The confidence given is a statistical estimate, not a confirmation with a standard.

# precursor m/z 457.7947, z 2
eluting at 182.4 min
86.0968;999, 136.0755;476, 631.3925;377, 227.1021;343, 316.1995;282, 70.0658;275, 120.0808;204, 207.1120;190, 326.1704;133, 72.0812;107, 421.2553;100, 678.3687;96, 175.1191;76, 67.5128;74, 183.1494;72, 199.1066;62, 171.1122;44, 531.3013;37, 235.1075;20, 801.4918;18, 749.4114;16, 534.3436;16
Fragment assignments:
- y1, 175.1191
- y3, 421.2553
- y4, 534.3436
- y5, 631.3925
- y5++, 316.1995
- y7, 801.4918
- b2, 171.1122
- Imm-P, 70.0658
- Imm-V, 72.0812
- Imm-L/I, 86.0968
- Imm-F, 120.0808
Sequence: LGLPIFVR (0.50) or LGLPLFVR (0.50)
I/L variants: identical fragment masses.

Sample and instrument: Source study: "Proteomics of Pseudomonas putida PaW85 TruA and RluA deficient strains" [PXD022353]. The sample under study is from Pseudomonas putida KT2440. Experimental condition: strain: PaW85 (KT2440 isogenic); material: whole cells; genotype: wild type; medium: M9 glucose + casamino acids; time: mid-log phase. The proteins had been digested by trypsin. Instrument = LTQ Orbitrap XL.